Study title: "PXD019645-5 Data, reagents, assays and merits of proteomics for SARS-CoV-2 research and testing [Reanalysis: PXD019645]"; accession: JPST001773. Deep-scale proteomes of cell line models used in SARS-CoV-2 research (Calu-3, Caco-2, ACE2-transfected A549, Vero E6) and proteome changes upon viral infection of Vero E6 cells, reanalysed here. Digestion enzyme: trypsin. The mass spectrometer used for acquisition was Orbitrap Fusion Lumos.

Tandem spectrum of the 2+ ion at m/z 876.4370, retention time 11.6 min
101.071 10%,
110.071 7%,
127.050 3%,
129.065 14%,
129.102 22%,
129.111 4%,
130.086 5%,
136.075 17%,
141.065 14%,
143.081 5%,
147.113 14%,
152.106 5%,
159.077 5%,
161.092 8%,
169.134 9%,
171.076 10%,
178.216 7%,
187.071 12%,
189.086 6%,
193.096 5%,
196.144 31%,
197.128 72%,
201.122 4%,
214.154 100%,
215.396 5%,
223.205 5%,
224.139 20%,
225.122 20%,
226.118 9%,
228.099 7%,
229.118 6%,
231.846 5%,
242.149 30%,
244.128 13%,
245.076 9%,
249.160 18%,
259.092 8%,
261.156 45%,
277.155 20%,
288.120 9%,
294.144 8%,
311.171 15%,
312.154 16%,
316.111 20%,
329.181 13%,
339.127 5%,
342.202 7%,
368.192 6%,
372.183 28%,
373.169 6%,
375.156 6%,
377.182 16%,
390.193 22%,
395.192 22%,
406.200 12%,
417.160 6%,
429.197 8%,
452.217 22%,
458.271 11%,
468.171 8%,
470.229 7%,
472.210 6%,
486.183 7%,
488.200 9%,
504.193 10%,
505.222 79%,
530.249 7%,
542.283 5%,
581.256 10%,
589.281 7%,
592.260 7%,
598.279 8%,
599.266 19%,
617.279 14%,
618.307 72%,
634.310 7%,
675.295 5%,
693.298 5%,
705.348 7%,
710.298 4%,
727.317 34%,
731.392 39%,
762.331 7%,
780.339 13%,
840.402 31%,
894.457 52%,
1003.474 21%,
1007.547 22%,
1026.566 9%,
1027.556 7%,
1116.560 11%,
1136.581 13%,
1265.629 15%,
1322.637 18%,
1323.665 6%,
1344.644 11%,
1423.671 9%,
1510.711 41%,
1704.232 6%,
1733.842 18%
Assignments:
* 147.11 = y1 +K
* 261.16 = y2 +N
* 390.19 = y3 +E
* 505.22 = y4 +D
* 618.31 = y5 +I
* 731.39 = y6 +I
* 894.46 = y7 +Y
* 1007.55 = y8 +L
* 1136.58 = y9 +E
* 1265.63 = y10 +E
* 1322.64 = y11 +G
* 1423.67 = y12 +T
* 1510.71 = y13 +S
* 242.15 = b2 +QL
* 329.18 = b3 +S
* 129.10 = y1-H2O
* 130.09 = y1-NH3
* 244.13 = y2-NH3
* 372.18 = y3-H2O
* 373.17 = y3-NH3
* 488.20 = y4-NH3
* 224.14 = b2-H2O
* 225.12 = b2-NH3
* 311.17 = b3-H2O
* 312.15 = b3-NH3
* 470.23 = b5-NH3
* 598.28 = b6-H2O
* 599.27 = b6-NH3
* 727.32 = b7-H2O
* 840.40 = b8-H2O
* 1003.47 = b9-H2O
* 1116.56 = b10-H2O
* 1344.64 = b12-H2O
* 101.07 = a1
* 214.15 = a2
* 141.07 = int. TG-H2O
* 159.08 = int. TG
* 161.09 = int. ST-CO
* 171.08 = int. ST-H2O
* 187.07 = int. GE
* 189.09 = int. ST
* 201.12 = int. LS
* 229.12 = int. ID
* 245.08 = int. DE
* 249.16 = int. LY-CO
* 259.09 = int. EE
* 277.16 = int. LY
* 288.12 = int. TGE
* 316.11 = int. GEE
* 342.20 = int. IID
* 417.16 = int. TGEE
* 429.20 = int. GEEL
* 136.08 = imm. Y
Candidates:
1. QLSTGEELYIIDENK: secure, 99%
Modifications: none
Calculated monoisotopic mass: 1750.8625 Da
Intensity explained: 69%
Backbone bonds with an ion: 13 of 14
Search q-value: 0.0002
Measured neutral mass: 1750.859 Da
Stretches of unproven order: Q1-L2